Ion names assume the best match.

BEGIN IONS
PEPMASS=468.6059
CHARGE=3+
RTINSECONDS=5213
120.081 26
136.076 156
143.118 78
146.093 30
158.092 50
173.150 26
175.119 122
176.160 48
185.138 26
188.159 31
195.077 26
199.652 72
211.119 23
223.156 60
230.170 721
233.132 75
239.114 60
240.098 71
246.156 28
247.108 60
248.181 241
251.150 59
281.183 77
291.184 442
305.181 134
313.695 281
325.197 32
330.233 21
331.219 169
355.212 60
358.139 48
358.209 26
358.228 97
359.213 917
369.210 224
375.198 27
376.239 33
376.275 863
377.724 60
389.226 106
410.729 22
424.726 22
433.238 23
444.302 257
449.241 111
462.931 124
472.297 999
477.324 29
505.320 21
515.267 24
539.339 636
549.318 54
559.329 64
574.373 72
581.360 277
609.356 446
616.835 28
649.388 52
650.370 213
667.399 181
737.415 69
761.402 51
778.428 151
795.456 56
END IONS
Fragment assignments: 376.275 [y1] | 539.339 [y2] | 667.399 [y3] | 795.456 [y4] | 359.213 [b1] | 472.297 [b2] | 609.356 [b3] | 305.181 [b3++] | 737.415 [b4] | 369.210 [b4++] | 433.238 [b5++] | 649.388 [y3-H2O] | 650.370 [y3-NH3] | 778.428 [y4-NH3] | 424.726 [b5-NH3++] | 331.219 [a1] | 444.302 [a2] | 581.360 [a3] | 462.931 [precursor-NH3+++] | 223.156 [LH-CO internal] | 251.150 [LH internal] | 136.076 [imm(Y)] | 230.170 [cleaved tag]
ID: [+229.1629]-ELHQQYK[+229.1629]
Probability correct: 99%
Competing matches: -
Mods: a TMT 6/10/11-plex tag on the N-terminus and a TMT 6/10/11-plex tag on K7
Formula: C58[13C]8H104N14[15N]2O17
Calculated monoisotopic mass: 1402.7974 Da
Precursor mass error: -1.1 ppm
Backbone bonds with an ion: 6 of 6
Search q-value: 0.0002
Order not fixed by the main ion series: none

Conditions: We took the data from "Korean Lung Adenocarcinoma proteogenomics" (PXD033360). Source species: Homo sapiens. Recorded for this sample: material: lung tissue; clinical group: never-smoker lung adenocarcinoma without EGFR or ALK alteration; extract: tryptic peptides, high-pH reversed-phase fraction, global proteome; fraction: 16. The protease here was trypsin. Peptides were fragmented with HCD and the spectra were recorded on Q Exactive.